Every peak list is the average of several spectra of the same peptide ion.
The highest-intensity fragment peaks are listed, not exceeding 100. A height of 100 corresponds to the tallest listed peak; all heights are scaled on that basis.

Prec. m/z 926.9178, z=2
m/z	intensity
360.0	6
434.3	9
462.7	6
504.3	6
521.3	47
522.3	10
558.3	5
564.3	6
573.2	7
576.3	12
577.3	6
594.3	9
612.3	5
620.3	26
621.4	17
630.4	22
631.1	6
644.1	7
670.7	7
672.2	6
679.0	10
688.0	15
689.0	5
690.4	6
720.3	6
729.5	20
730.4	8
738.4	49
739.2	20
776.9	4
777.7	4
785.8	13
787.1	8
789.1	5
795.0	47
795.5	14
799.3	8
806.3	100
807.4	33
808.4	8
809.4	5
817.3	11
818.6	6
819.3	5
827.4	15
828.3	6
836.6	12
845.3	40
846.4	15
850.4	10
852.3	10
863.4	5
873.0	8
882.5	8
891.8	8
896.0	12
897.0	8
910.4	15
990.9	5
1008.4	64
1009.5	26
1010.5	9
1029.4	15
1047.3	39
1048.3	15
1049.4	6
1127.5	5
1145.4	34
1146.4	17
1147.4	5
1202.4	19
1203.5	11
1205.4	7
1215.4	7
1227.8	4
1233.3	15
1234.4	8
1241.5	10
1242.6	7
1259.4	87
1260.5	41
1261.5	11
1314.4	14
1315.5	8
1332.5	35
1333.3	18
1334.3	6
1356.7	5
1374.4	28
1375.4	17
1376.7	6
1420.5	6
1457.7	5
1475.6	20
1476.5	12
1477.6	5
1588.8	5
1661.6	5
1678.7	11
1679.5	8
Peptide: YTITDGGHSDWVSC(+57.02)VR
Confidence in the match: near certain
Chemical formula: C79H117N23O27S
Theoretical neutral mass: 1851.8210 Da
Intensity explained: 74%
Bonds covered: 12 of 15
From protein: Small ribosomal subunit protein RACK1 (cpc2, Q10281)
What each peak is: 360.0 (b3-H2O), 434.3 (y3), 521.3 (y4), 522.3 (y4 M+1), 573.2 (y9²⁺), 576.3 (b5-H2O), 577.3 (b5-H2O M+1), 594.3 (b5), 620.3 (y5), 630.4 (y11²⁺), 688.0 (y12²⁺), 690.4 (b7-H2O), 738.4 (y13²⁺), 795.0 (y14²⁺), 806.3 (y6), 807.4 (y6 M+1), 817.3 (a8), 827.4 (b8-H2O), 828.3 (b8-H2O M+1), 845.3 (b8), 846.4 (b8 M+1), 1008.4 (y8), 1009.5 (y8 M+1), 1029.4 (b10-H2O), 1047.3 (b10), 1048.3 (b10 M+1), 1127.5 (y9-H2O), 1145.4 (y9), 1146.4 (y9 M+1), 1202.4 (y10), 1203.5 (y10 M+1), 1205.4 (a11), 1215.4 (b11-H2O), 1233.3 (b11), 1234.4 (b11 M+1), 1241.5 (y11-H2O), 1242.6 (y11-H2O M+1), 1259.4 (y11), 1260.5 (y11 M+1), 1314.4 (b12-H2O), 1315.5 (b12-H2O M+1), 1332.5 (b12), 1333.3 (b12 M+1), 1374.4 (y12), 1375.4 (y12 M+1), 1475.6 (y13), 1476.5 (y13 M+1), 1588.8 (y14), 1678.7 (b15), 1679.5 (b15 M+1)

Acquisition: The biological material was derived from Schizosaccharomyces pombe. Method used for fragmentation: CID. Fragments were measured at unit resolution, so match them within 0.5 m/z.